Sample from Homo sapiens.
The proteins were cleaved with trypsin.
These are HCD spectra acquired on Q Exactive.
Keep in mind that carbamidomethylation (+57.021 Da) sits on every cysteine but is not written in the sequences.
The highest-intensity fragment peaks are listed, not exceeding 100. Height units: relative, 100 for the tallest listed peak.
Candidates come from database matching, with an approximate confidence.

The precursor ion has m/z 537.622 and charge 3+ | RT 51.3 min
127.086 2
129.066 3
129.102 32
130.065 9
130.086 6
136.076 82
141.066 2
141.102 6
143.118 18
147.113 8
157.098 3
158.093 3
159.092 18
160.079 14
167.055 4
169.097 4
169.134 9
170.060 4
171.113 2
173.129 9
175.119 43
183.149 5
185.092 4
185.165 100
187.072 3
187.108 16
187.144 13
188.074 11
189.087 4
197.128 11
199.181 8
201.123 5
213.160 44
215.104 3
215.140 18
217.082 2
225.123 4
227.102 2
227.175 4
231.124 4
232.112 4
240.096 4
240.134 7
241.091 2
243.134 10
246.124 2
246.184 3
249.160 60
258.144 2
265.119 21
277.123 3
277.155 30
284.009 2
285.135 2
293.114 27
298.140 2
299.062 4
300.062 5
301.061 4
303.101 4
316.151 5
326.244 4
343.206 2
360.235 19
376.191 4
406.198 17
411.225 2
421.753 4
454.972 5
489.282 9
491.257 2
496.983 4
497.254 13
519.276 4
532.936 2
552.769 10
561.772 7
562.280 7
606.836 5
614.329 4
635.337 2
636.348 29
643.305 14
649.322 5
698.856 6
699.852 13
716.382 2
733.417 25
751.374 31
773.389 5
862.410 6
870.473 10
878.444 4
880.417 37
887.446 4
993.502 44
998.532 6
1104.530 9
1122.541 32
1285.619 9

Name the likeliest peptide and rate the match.
VILYELEN(deam)FQ(deam)GKR
Conf.: 0.99

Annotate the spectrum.
Y immonium at 136.076, y1-NH3 at 158.093, y1 at 175.119, a2 at 185.165, internal Q(deam)G at 187.072, internal IL-CO at 199.181, b2 at 213.160, internal EL-CO at 215.140, internal EL-H2O at 225.123, internal IL at 227.175, internal EL at 243.134, internal LY-CO at 249.160, internal YE-CO at 265.119, internal LY at 277.155, internal YE at 293.114, b3 at 326.244, y3-NH3 at 343.206, y3 at 360.235, y6(2+) at 376.191, internal LYE at 406.198, y4 at 489.282, y8(2+) at 497.254, y9-H2O(2+) at 552.769, y9(2+) at 561.772, y5 at 636.348, y10(2+) at 643.305, y11(2+) at 699.852, y6 at 751.374, y7-H2O at 862.410, y7 at 880.417, y8 at 993.502, y9-H2O at 1104.530, y9 at 1122.541

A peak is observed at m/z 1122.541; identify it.
mz=1122.541; ion=y9; description=the last 9 residues (ELENFQGKR), charge 1+

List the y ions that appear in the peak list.
y1, y3, y4, y5, y6, y7, y8, y9, y10 and y11.

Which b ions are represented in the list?
b2 and b3.

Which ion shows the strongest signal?
m/z 185.165 is a2: the first 2 residues (VI), charge 1+, minus CO.